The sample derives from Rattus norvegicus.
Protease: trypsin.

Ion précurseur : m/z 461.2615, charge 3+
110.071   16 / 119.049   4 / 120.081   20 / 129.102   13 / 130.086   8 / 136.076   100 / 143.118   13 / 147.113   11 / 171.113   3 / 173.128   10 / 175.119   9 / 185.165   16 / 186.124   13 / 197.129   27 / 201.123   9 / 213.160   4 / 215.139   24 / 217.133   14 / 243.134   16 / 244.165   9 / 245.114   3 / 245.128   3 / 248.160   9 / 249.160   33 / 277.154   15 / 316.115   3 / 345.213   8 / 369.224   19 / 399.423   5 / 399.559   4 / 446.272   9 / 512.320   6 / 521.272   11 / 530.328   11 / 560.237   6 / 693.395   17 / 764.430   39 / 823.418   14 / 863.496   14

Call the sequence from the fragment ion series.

The precursor at m/z 461.2615 with charge 3+ has a neutral mass of 1380.763 Da.

From the C-terminus, the y series, with water plus one proton (19.018) as its origin:
y1 147.113: +128.095 = K
y2 244.165: +97.052 = P
y3 345.213: +101.048 = T
y4 530.328: +185.115 = K(+57.02)
y5 693.395: +163.067 = Y
y6 764.430: +71.035 = A
y7 863.496: +99.066 = V
Between the last y ion and the whole peptide (MH+): 518.27 = a stretch of undetermined residues

The steps fix [gap 518.27]VAYK[Carbamidomethyl]TPK, where a mass stands for residues that they leave open.

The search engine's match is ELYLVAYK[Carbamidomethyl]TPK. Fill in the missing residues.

518.27 = ELYL (calculated 518.274)
The whole peptide comes to 1380.765 Da, against 1380.763 measured.

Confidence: strong
Fragment matches: 147.113 is y1, 244.165 is y2, 345.213 is y3, 530.328 is y4, 693.395 is y5, 764.430 is y6, 863.496 is y7, 243.134 is b2, 129.102 is y1-H2O, 130.086 is y1-NH3, 512.320 is y4-H2O, 215.139 is a2, 143.118 is int. VA-CO, 171.113 is int. VA, 185.165 is int. LV-CO, 213.160 is int. LV, 249.160 is int. LY-CO, 277.154 is int. LY, 521.272 is int. AYK[Carbamidomethyl]T, 136.076 is imm Y